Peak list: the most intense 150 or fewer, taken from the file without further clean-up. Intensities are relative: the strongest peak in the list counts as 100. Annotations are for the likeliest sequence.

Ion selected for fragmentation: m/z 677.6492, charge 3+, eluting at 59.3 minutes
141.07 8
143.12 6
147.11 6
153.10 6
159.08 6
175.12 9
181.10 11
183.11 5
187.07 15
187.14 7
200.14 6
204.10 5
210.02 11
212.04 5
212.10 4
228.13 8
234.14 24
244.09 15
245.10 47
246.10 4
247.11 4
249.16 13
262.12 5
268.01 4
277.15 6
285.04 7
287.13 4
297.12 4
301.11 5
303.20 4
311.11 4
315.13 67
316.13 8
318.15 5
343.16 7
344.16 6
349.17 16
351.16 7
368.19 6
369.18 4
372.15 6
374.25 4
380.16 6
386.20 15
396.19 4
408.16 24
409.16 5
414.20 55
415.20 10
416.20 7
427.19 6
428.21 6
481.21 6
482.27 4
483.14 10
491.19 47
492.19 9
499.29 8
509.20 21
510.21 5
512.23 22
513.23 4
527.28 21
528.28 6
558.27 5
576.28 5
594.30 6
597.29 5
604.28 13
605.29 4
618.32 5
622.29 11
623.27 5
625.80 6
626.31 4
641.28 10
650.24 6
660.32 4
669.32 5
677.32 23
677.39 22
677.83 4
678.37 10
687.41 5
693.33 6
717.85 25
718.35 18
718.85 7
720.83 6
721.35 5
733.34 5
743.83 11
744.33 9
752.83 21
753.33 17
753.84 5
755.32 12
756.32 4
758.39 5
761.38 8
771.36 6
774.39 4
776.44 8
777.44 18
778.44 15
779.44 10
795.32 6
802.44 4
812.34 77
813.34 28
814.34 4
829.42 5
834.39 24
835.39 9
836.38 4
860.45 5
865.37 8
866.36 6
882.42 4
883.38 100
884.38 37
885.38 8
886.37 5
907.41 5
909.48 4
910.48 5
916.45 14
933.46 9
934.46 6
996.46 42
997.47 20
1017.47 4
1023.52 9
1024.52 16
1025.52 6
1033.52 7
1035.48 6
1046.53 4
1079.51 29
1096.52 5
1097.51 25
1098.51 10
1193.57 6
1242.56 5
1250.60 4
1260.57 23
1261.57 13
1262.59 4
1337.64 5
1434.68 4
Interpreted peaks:
ion	m/z
y1	147.11
y2	234.14
y3	349.17
y4	512.23
y5	641.28
y6	755.32
y7	812.34
y8	883.38
y9	996.46
y10	1097.51
y11	1260.57
y13^2+	752.83
b2	187.07
b3	315.13
b4	414.20
b5	527.28
b7	771.36
b9	1035.48
y7-NH3	795.32
y8-H2O	865.37
y11-H2O	1242.56
y13-CH4SO^2+	720.83
y13-H2O^2+	743.83
b3-H2O	297.12
b4-H2O	396.19
b9-H2O	1017.47
a2	159.08
a3	287.13
a4	386.20
a5	499.29
internal QV-CO	200.14
internal QV	228.13
internal DQ	244.09
internal PM(+15.99)	245.10
internal GNE	301.11
internal M(+15.99)Y	311.11
internal DQV	343.16
internal AGNE	372.15
internal PM(+15.99)Y	408.16
internal PM(+15.99)YT	509.20
internal PM(+15.99)YTI	622.29
internal PM(+15.99)YTIA	693.33
internal PM(+15.99) iso1	246.10
b3 iso1	316.13
internal PM(+15.99)Y iso1	409.16
b4 iso1	415.20
internal PM(+15.99)YT iso1	510.21
y4 iso1	513.23
b5 iso1	528.28
y13-H2O^2+ iso1	744.33
y13^2+ iso1	753.33
y13^2+ iso2	753.84
y7 iso1	813.34
y8 iso1	884.38
y8 iso2	885.38
y9 iso1	997.47
y10 iso1	1098.51
y11 iso1	1261.57
Peptide matches:
* ADQVIPM(+15.99)YTIAGNEYDSK (99%)
Calculated monoisotopic mass: 2029.9303 Da | Precursor error: -2.2 ppm | Backbone bonds with an ion: 15 of 17 | Source protein: Outer membrane protein (PBR_0330, D8DXY1) | Order not fixed by the main ion series: A1-D2, P6-M7

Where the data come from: Sample organism: Segatella baroniae B14. Conditions of this sample: strain: B14; material: cells; medium: M2-B. The protein sample was treated with trypsin for digestion. The mass spectrometer used was Q Exactive HF, with HCD as the fragmentation method.